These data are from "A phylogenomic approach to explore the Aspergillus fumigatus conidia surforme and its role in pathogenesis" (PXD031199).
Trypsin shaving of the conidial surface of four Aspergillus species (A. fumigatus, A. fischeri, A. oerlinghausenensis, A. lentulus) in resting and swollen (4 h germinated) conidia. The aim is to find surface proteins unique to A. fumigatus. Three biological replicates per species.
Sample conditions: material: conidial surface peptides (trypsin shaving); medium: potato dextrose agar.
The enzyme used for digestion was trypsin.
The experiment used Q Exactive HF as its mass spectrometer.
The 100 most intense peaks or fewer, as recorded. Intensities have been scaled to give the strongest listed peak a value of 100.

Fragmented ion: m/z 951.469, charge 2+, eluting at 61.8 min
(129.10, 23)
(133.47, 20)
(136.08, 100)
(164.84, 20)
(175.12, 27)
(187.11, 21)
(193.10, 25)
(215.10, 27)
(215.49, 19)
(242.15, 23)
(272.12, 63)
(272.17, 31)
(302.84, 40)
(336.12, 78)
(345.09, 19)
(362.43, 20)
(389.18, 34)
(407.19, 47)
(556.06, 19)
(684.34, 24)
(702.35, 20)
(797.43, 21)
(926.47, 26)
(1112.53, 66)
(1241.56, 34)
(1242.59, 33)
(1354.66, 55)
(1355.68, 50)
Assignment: VDGYILEGEELAFYQR
Certainty: near certain
Formula: C87H128N20O28
Matched intensity: 55%
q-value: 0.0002
Stretches of unproven order: V1-D2, Y4-I5, G8-E9, A12-Q15
Explained peaks: 136.08 imm(Y) | 336.12 internal DGY | 1112.53 y9 | 272.12 b3 | 1354.66 y11 | 1241.56 y10 | 215.10 b2 | 175.12 y1 | 926.47 y7 | 684.34 y5 | 797.43 y6 | 187.11 a2